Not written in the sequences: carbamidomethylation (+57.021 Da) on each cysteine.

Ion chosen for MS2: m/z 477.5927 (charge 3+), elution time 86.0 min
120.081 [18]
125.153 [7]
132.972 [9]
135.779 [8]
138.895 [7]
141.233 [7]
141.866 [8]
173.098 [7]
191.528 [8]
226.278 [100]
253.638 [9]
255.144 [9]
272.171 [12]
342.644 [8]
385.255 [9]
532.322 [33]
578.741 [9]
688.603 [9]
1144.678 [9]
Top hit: QIAIDSGDVFIPR (0.90)
Modified residues: none
Formula: C64H103N17O20
Calculated monoisotopic mass: 1429.7565 Da
Precursor error: -0.2 ppm
Backbone bonds with an ion: 3 of 12
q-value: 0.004
Protein match: H(+)-transporting two-sector ATPase (CHLRE_10g461050v5, A8I164)
Residues: 102-114
Protein's organism: Chlamydomonas reinhardtii
Order not shown by the fragments: Q1-V9, P12-R13
Matched peaks: 272.17 = y2; 385.26 = y3; 532.32 = y4; 255.14 = y2-NH3; 120.08 = immonium F

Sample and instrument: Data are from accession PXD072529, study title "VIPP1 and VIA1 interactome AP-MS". Species listed for the study: Synechocystis sp. PCC 6803 and Chlamydomonas reinhardtii. Experimental condition: extract: co-immunoprecipitation eluate, in-gel trypsin digest. Protease used: trypsin. These are HCD spectra.